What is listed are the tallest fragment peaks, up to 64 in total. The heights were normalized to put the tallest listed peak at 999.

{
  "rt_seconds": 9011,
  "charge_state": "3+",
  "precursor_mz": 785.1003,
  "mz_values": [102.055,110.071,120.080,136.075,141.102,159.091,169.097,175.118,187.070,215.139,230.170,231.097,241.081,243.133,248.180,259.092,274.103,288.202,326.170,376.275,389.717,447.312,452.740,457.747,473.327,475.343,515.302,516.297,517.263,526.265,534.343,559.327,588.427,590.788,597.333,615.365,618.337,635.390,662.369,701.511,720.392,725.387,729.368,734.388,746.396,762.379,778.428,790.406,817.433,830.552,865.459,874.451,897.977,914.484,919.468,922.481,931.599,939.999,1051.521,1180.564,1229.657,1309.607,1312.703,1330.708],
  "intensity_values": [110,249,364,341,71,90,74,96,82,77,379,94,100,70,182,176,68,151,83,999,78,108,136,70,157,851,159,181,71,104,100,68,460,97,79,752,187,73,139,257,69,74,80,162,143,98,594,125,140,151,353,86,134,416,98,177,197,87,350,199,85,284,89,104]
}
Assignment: (+229.16)-ASGAVYSGEEELTELLVK(+229.16) (99%)
Modifications: a TMT 6/10/11-plex tag on the N-terminus and a TMT 6/10/11-plex tag on K18
Calculated monoisotopic mass: 2352.2830 Da
Cleavages seen: 14 of 17
Order taken from the database: A1-A4
Peaks accounted for:
- Imm-E, 102.055
- Imm-Y, 136.075
- int(GE), 187.070
- int(LT), 215.139
- cleaved tag, 230.170
- int(TE), 231.097
- int(EE-H2O), 241.081
- int(EL), 243.133
- int(EE), 259.092
- int(SGE), 274.103
- y1, 376.275
- y2, 475.343
- b4, 516.297
- y3, 588.427
- b5, 615.365
- y4, 701.511
- b6, 778.428
- y5, 830.552
- b7, 865.459
- b8, 922.481
- y6, 931.599
- b9, 1051.521
- b10, 1180.564
- b11, 1309.607

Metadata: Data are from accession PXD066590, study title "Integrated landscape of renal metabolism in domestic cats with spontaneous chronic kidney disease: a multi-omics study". Organism of origin: Felis catus. Sample conditions: material: kidney cortex. Enzyme: trypsin. Instrument: Orbitrap Fusion Lumos.